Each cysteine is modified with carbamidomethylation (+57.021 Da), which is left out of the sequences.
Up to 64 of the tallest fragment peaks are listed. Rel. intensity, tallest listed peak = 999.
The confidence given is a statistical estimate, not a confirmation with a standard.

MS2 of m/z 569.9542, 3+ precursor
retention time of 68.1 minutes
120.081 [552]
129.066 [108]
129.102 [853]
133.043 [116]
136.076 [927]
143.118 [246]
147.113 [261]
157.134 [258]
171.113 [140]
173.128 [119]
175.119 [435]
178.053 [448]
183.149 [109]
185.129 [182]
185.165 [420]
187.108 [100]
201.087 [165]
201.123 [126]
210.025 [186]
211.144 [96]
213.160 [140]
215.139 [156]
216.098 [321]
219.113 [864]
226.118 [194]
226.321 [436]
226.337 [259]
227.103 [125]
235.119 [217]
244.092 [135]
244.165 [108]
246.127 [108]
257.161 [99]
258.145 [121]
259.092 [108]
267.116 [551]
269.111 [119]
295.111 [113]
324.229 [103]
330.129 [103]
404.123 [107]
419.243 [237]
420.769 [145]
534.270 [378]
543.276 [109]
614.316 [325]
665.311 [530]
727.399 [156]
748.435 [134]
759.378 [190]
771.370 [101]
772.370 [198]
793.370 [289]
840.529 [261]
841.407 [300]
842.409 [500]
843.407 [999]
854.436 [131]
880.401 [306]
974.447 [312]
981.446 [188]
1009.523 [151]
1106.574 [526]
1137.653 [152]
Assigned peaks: {"y1 +R": 175.119, "y3 +ML": 419.243, "y4 +D": 534.270, "y5 +M": 665.311, "y6 +Q": 793.370, "y7 +S": 880.401, "y8 +T": 981.446, "b5": 543.276, "b6 +A": 614.316, "b7 +L": 727.399, "b2-18": 226.118, "b2-17": 227.103}
Ranked matches:
  DKEVAALTSQMDMLR (very high)
PTMs: none
Calculated monoisotopic mass: 1706.8331 Da
Explained intensity: 19%
Bond coverage: 9 of 14
Source protein: CAP-Gly domain-containing linker protein 2 (Clip2, O55156)
Species: Rattus norvegicus
Observed mass: 1706.841 Da
Stretches of unproven order: D1-A5, M13-L14

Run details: The sample was prepared from Rattus norvegicus. Conditions of this sample: strain: Brown Norway; material: visual cortex. Protease used: trypsin. Source instrument: Orbitrap Exploris 480.